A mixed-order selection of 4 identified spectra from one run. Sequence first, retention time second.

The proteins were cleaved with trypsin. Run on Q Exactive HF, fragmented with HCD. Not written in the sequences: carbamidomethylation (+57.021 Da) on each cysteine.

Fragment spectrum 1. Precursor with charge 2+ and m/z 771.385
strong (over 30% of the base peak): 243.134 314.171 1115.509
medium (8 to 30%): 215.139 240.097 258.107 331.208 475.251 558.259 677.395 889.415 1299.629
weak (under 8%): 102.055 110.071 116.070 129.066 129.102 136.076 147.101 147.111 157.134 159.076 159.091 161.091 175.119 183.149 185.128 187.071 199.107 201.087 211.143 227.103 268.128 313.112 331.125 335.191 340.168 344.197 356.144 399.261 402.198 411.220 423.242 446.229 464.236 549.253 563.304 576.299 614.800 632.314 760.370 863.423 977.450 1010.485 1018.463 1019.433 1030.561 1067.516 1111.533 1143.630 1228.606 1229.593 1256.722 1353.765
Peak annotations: 175.119 [y1+ +R], 331.208 [y3+ +GV], 632.314 [y5+ +WD], 760.370 [y6+ +Q], 889.415 [y7+ +E], 1018.463 [y8+ +E], 1115.509 [y9+ +P], 558.259 [y9++], 614.800 [y10++ +L], 1299.629 [y11+ +A], 243.134 [b2+ +LE], 314.171 [b3+ +A], 549.253 [y9-H2O++], 215.139 [a2+], 157.134 [internal-AL-CO], 183.149 [internal-LP-CO], 185.128 [internal-AL], 199.107 [internal-PE-CO], 201.087 [internal-EA], 211.143 [internal-LP], 227.103 [internal-PE], 240.097 [internal-EQ-H2O], 258.107 [internal-EQ], 356.144 [internal-PEE], 411.220 [internal-EALP], 102.055 [imm. E], 159.091 [imm. W]
Likeliest peptide: LEALPEEQWDGVR (confident, 99%)
Retention time: 39.1 min

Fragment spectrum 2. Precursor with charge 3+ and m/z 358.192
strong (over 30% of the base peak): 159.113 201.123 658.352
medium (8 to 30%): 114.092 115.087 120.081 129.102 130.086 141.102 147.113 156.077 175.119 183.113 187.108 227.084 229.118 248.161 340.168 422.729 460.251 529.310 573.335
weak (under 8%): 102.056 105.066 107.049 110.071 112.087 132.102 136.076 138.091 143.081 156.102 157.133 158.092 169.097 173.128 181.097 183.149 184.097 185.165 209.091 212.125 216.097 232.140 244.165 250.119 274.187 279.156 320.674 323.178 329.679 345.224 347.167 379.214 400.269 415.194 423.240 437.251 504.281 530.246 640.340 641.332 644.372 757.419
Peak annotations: 147.113 [y1+ +K], 244.165 [y2+ +P], 400.269 [y3+ +R], 529.310 [y4+ +E], 658.352 [y5+ +E], 329.679 [y5++], 757.419 [y6+ +V], 379.214 [y6++], 422.729 [y7++ +S], 229.118 [b2+ +DL], 129.102 [y1-H2O+], 130.086 [y1-NH3+], 640.340 [y5-H2O+], 320.674 [y5-H2O++], 201.123 [a2+], 415.194 [internal-EER], 102.056 [imm. E], 112.087 [imm. R-NH3]
Likeliest peptide: DLSVEERPK (confident, 99%)
Retention time: 13.9 min

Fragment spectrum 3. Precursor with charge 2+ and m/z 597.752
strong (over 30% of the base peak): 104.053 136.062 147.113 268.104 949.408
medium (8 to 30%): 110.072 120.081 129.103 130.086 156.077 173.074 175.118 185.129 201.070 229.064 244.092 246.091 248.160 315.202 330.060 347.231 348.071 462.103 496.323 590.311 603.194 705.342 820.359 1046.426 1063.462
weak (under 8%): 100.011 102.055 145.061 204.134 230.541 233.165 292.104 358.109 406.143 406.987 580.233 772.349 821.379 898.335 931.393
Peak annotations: 147.113 [y1+ +K], 248.160 [y2+ +T], 347.231 [y3+ +V], 590.311 [y5+ +NE], 705.342 [y6+ +D], 820.359 [y7+ +D], 949.408 [y8+ +E], 1063.462 [y9+ +N], 246.091 [b2+ +MN], 129.103 [y1-H2O+], 130.086 [y1-NH3+], 931.393 [y8-H2O+], 1046.426 [y9-NH3+], 229.064 [b2-NH3+], 358.109 [b3-NH3+], 244.092 [internal-NE], 102.055 [imm. E], 104.053 [imm. M]
Likeliest peptide: MNEDDNEVTK (confident, 99%)
Retention time: 10.0 min

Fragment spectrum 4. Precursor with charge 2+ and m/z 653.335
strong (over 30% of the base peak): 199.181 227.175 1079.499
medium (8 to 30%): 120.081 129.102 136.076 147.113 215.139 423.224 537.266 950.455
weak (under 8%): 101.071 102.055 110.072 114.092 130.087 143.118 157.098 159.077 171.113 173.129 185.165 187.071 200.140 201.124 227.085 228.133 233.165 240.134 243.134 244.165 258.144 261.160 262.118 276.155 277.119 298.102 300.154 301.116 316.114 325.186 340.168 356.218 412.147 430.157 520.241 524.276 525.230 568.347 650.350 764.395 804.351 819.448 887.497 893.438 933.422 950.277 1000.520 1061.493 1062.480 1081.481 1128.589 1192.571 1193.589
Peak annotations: 147.113 [y1+ +K], 276.155 [y2+ +E], 423.224 [y3+ +F], 537.266 [y4+ +N], 650.350 [y5+ +I], 764.395 [y6+ +N], 893.438 [y7+ +E], 950.455 [y8+ +G], 1079.499 [y9+ +E], 227.175 [b2+ +LL], 356.218 [b3+ +E], 129.102 [y1-H2O+], 130.087 [y1-NH3+], 258.144 [y2-H2O+], 520.241 [y4-NH3+], 933.422 [y8-NH3+], 1061.493 [y9-H2O+], 1062.480 [y9-NH3+], 524.276 [b5-H2O+], 199.181 [a2+], 159.077 [internal-EG-CO], 187.071 [internal-EG], 200.140 [internal-NI-CO], 215.139 [internal-LE-CO], 228.133 [internal-NI], 243.134 [internal-LE], 262.118 [internal-NF], 277.119 [internal-FE], 298.102 [internal-EGE-H2O], 300.154 [internal-LEG], 301.116 [internal-GEN], 316.114 [internal-EGE], 430.157 [internal-EGEN], 102.055 [imm. E], 120.081 [imm. F]
Likeliest peptide: LLEGENINFEK (confident, 99%)
Retention time: 33.3 min